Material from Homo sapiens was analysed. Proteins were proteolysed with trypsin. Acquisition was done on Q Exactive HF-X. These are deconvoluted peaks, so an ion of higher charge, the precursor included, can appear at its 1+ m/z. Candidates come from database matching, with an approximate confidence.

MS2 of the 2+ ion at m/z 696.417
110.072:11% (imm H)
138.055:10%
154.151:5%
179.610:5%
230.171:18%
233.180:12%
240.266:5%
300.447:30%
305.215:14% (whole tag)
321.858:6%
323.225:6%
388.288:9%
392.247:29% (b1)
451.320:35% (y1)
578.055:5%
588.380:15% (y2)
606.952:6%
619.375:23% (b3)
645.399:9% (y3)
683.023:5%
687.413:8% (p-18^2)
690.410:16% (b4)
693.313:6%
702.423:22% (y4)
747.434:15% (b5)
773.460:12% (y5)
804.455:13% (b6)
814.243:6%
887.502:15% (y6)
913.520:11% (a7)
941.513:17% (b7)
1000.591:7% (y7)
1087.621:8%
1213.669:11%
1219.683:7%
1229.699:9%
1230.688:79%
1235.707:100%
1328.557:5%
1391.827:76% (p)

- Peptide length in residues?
  Length: 8 residues.

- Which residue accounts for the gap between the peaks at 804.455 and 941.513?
  The gap comes to 137.058. The residue that fits is histidine (H), residue mass 137.059.

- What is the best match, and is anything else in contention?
  [TMTpro]-SINAGGHK[TMTpro] - 0.99